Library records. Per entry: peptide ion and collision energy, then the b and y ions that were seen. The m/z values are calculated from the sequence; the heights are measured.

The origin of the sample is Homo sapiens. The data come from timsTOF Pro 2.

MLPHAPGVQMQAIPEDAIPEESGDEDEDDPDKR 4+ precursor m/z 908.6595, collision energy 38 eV
{303.2139, 11} <y2>
{437.6987, 29} <y7++>
{466.2446, 29} <b9++>
{515.2936, 41} <y4>
{531.7648, 43} <b10++>
{550.2806, 14} <b5>
{595.7941, 37} <b11++>
{631.3126, 100} <b12++>
{645.7577, 30} <y11++>
{687.8547, 21} <b13++>
{689.2737, 25} <y12++>
{736.3810, 24} <b14++>
{745.3475, 5} <y6>
{753.7950, 16} <y13++>
{800.9023, 23} <b15++>
{803.4233, 12} <b8>
{818.3163, 9} <y14++>
{866.8427, 23} <y15++>
{923.3847, 12} <y16++>
{931.4818, 20} <b9>
{958.9033, 5} <y17++>
{989.4171, 13} <y8>
{1062.5223, 30} <b10>
{1063.5240, 9} <b20++>
{1080.9380, 5} <y19++>
{1129.4644, 67} <y20++>
{1186.0065, 16} <y21++>
{1221.5250, 21} <y22++>
{1261.6180, 5} <b12>
{1290.5081, 5} <y11>

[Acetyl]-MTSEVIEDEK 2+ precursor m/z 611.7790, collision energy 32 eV
{275.1060, 30} <b2>
{276.1554, 25} <y2>
{362.1380, 6} <b3>
{391.1823, 74} <y3>
{491.1806, 48} <b4>
{520.2249, 82} <y4>
{590.2490, 17} <b5>
{633.3090, 100} <y5>
{732.3774, 82} <y6>
{861.4200, 36} <y7>
{948.4520, 38} <y8>
{1049.4998, 14} <y9>

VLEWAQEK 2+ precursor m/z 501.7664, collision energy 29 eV
{213.1598, 39} <b2>
{276.1554, 38} <y2>
{342.2024, 22} <b3>
{404.2140, 50} <y3>
{475.2511, 100} <y4>
{528.2817, 28} <b4>
{599.3188, 22} <b5>
{661.3304, 85} <y5>
{790.3730, 85} <y6>
{903.4570, 81} <y7>

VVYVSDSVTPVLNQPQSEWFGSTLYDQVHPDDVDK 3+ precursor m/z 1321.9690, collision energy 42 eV
{362.2074, 100} <b3>
{461.2758, 52} <b4>
{663.3348, 57} <b6>
{688.3148, 64} <y6>
{849.4352, 26} <b8>
{950.4829, 24} <b9>
{1330.5909, 24} <y11>

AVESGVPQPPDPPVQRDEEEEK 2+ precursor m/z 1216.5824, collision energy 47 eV
{405.1980, 100} <y3>
{444.2089, 55} <b5>
{534.2406, 23} <y4>
{543.2773, 68} <b6>
{640.3301, 47} <b7>
{1077.5211, 21} <b11>

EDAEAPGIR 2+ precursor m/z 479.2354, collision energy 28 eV
{245.0768, 11} <b2>
{288.2030, 5} <y2>
{316.1139, 12} <b3>
{345.2245, 12} <y3>
{442.2773, 100} <y4>
{445.1565, 5} <b4>
{513.3143, 58} <y5>
{642.3569, 62} <y6>
{713.3940, 39} <y7>
{828.4210, 7} <y8>

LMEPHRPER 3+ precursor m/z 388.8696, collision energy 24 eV
{245.1318, 9} <b2>
{279.1613, 10} <y4++>
{347.6908, 14} <y5++>
{374.1744, 3} <b3>
{396.2172, 69} <y6++>
{401.2143, 12} <y3>
{460.7385, 52} <y7++>
{526.2587, 100} <y8++>
{557.3154, 8} <y4>
{694.3743, 14} <y5>
{764.3872, 8} <b6>
{791.4271, 6} <y6>

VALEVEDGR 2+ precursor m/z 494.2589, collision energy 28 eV
{232.1404, 100} <y2>
{347.1674, 31} <y3>
{413.2395, 27} <b4>
{476.2100, 75} <y4>
{575.2784, 84} <y5>
{704.3210, 66} <y6>
{817.4050, 37} <y7>
{888.4421, 61} <y8>

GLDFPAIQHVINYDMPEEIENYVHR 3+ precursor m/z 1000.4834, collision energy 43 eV
{286.1397, 63} <b3>
{312.1779, 51} <y2>
{433.2082, 91} <b4>
{490.2534, 74} <b9++>
{530.2609, 18} <b5>
{530.2645, 18} <y8++>
{574.3096, 49} <y4>
{601.2980, 35} <b6>
{643.3122, 75} <y10++>
{688.3525, 42} <y5>
{708.8325, 84} <y11++>
{734.8828, 35} <b13++>
{792.3963, 81} <b14++>
{817.3951, 40} <y6>
{979.4996, 47} <b9>
{1284.1210, 100} <y21++>
{1285.6172, 37} <y10>

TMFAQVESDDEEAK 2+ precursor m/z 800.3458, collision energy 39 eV
{233.0954, 100} <b2>
{347.1925, 27} <y3>
{380.1638, 54} <b3>
{451.2010, 57} <b4>
{476.2351, 23} <y4>
{579.2595, 41} <b5>
{678.3279, 31} <b6>
{706.2890, 33} <y6>
{793.3210, 30} <y7>
{807.3705, 22} <b7>
{922.3636, 21} <y8>
{1021.4320, 49} <y9>
{1149.4906, 23} <y10>
{1220.5277, 32} <y11>